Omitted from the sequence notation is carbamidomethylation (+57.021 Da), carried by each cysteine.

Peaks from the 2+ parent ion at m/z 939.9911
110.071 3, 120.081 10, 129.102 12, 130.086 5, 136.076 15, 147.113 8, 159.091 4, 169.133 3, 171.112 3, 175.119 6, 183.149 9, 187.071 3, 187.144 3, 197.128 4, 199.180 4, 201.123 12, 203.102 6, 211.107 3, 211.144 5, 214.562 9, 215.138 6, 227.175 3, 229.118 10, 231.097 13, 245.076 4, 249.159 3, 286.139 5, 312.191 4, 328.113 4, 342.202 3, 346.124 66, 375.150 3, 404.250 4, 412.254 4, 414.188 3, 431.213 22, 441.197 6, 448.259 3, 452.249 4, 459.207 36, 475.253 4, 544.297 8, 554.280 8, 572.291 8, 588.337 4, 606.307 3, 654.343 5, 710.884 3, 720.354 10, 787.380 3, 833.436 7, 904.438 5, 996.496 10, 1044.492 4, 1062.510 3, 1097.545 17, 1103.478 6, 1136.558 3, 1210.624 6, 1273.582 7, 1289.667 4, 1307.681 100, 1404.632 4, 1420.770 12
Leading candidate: TEDILPITYINSDASVK (0.99)
Mods: none
Molecular formula: C83H135N19O30
Monoisotopic mass: 1877.9622 Da
Precursor error: +2.9 ppm
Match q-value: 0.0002
Stretches of unproven order: T1-E2, S12-D13, A14-V16
Peak assignments:
129.102	y1-H2O
130.086	y1-NH3
136.076	Y immonium
147.113	y1
183.149	internal-LP-CO
187.071	internal-DA
187.144	internal-IT-CO
197.128	internal-IT-H2O
199.180	internal-IL-CO
201.123	internal-DI-CO
203.102	a2
211.144	internal-LP
215.138	internal-IT
227.175	internal-IL
229.118	internal-DI
231.097	b2
245.076	internal-ED
312.191	internal-PIT
328.113	b3-H2O
342.202	internal-DIL
346.124	b3
404.250	y4
431.213	a4
441.197	b4-H2O
459.207	b4
475.253	internal-PITY
544.297	a5
554.280	b5-H2O
572.291	b5
588.337	internal-PITYI
606.307	y6
654.343	y12 2+
710.884	y13 2+
720.354	y7
833.436	y8
996.496	y9
1097.545	y10
1210.624	y11
1289.667	y12-H2O
1307.681	y12
1420.770	y13
Probable second peptide in the scan: STGEVMGISDNFGMSFAK (2+), giving b4 375.150, y4 452.249, y7 787.380, y10 1103.478, y12 1273.582, y13 1404.632

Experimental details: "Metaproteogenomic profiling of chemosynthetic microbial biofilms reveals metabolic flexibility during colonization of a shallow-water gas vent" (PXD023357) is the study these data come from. Proteolysis was carried out with trypsin.